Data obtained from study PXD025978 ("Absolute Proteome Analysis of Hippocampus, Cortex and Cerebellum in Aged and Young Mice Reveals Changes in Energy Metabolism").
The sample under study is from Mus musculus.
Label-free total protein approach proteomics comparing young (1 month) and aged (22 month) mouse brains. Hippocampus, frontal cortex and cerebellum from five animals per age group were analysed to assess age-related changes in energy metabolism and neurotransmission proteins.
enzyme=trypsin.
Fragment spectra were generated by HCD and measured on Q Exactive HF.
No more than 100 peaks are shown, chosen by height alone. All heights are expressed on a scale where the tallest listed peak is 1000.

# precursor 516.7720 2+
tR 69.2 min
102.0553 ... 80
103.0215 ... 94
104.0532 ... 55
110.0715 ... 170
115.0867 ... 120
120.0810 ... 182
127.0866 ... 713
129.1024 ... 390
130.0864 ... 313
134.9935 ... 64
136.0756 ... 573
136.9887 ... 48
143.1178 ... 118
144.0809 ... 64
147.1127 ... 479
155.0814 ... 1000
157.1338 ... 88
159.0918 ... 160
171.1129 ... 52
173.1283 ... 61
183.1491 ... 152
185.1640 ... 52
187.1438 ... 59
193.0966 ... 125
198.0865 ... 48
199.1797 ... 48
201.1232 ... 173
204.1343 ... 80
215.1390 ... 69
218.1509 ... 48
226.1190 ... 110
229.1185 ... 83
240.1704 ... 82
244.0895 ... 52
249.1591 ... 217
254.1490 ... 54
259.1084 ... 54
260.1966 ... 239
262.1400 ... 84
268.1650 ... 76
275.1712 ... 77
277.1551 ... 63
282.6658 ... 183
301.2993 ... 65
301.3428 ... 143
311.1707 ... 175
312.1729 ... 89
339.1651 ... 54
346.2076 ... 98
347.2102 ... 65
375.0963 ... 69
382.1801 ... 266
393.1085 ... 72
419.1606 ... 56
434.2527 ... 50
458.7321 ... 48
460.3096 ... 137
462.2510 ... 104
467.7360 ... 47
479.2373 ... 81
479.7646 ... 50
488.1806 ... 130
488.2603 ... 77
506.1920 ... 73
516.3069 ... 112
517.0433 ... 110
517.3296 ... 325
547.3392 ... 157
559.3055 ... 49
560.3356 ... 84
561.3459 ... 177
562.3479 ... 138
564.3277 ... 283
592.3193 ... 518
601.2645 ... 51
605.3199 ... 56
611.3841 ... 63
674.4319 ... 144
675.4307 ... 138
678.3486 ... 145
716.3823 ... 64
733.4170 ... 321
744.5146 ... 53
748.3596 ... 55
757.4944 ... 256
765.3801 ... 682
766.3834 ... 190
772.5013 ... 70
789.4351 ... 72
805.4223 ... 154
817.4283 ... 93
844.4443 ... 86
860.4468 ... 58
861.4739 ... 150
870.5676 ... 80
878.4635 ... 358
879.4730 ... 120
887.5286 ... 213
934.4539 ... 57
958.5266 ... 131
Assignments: a2 127.0866 | y1-H2O 129.1024 | y1-NH3 130.0864 | y1 147.1127 | b2 155.0814 | a3 240.1704 | y2 260.1966 | b3 268.1650 | int(SCDS) 393.1085 | int(LSCD) 419.1606 | y4 460.3096 | y9 2+ 488.2603 | y6 678.3486 | y7-NH3 748.3596 | y7 765.3801 | y7 isotope 766.3834 | y8-H2O 860.4468 | y8 878.4635 | y8 isotope 879.4730
Best hit: GPLSCDSILK [secure, 99%]
Monoisotopic mass: 1031.5321 Da
Error: -2.6 ppm
Bonds covered: 7 of 9
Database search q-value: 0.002
Taxon: Mus musculus
Observed mass: 1031.529 Da